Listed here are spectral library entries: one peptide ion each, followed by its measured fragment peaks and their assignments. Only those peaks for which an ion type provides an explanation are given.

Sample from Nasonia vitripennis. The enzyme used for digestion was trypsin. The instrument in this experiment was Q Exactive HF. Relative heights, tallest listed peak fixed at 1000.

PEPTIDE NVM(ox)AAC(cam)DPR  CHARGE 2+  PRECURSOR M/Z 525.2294
112.087 <31> "imm R-NH3"
158.092 <40> "y(1)-NH3"
175.119 <1000> "y(1)"
186.123 <234> "a(2)"
214.119 <29> "b(2)"
272.171 <481> "y(2)"
618.267 <30> "y(5)"
689.303 <71> "y(6)"
772.335 <78> "y(7)-CH4SO"
836.334 <34> "y(7)"
Confidence in the match: 99%

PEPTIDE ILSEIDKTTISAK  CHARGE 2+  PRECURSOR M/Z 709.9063
102.055 <126> "imm E"
129.102 <1000> "y(1)-H2O"
130.086 <151> "y(1)-NH3"
147.113 <317> "y(1)"
199.180 <826> "a(2)"
200.139 <69> "y(2)-H2O"
201.123 <153> "y(2)-NH3"
217.082 <173> "int SE"
218.150 <116> "y(2)"
227.175 <433> "b(2)"
305.181 <226> "y(3)"
314.207 <96> "b(3)"
330.167 <99> "int LSE"
425.239 <77> "b(4)-H2O"
443.247 <136> "b(4)"
488.788 <74> "y(9)++"
519.314 <66> "y(5)"
544.302 <73> "y(10)-H2O++"
587.823 <72> "y(11)-H2O++"
596.823 <602> "y(11)++"
620.364 <114> "y(6)"
644.364 <71> "y(12)-H2O++"
653.366 <368> "y(12)++"
700.898 <89> "precursor-H2O++"
748.456 <148> "y(7)"
863.486 <323> "y(8)"
976.566 <228> "y(9)"
1105.617 <96> "y(10)"
1192.642 <608> "y(11)"
Confidence in the match: 99%

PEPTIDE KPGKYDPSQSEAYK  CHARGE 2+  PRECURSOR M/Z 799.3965
129.102 <375> "y(1)-H2O"
130.086 <107> "y(1)-NH3"
136.076 <99> "imm Y"
147.113 <260> "y(1)"
186.123 <48> "int GK"
209.128 <34> "b(2)-NH3"
226.154 <253> "b(2)"
265.165 <39> "b(3)-H2O"
283.178 <179> "b(3)"
292.165 <39> "y(2)-H2O"
310.175 <400> "y(2)"
381.213 <192> "y(3)"
411.270 <135> "b(4)"
446.240 <35> "int PGKY"
510.253 <46> "y(4)"
561.263 <151> "int PGKYD"
574.329 <28> "b(5)"
597.296 <117> "y(5)"
609.293 <54> "b(11)++"
635.808 <48> "b(12)-H2O++"
636.305 <72> "b(12)-NH3++"
644.813 <173> "b(12)++"
658.310 <31> "y(11)++"
671.345 <99> "b(6)-H2O"
672.334 <160> "b(6)-NH3"
686.821 <113> "y(12)++"
689.361 <723> "b(6)"
726.342 <158> "b(13)++"
726.846 <175> "b(13)++ isotope"
735.346 <533> "y(13)++"
790.388 <465> "precursor-H2O++"
790.890 <500> "precursor-NH3++"
812.374 <34> "y(7)"
909.430 <1000> "y(8)"
1001.507 <84> "b(9)"
1024.451 <141> "y(9)"
1187.519 <219> "y(10)"
1217.570 <141> "b(11)"
1288.611 <277> "b(12)"
1372.645 <256> "y(12)"
1451.672 <125> "b(13)"
1469.683 <168> "y(13)"
Confidence in the match: 99%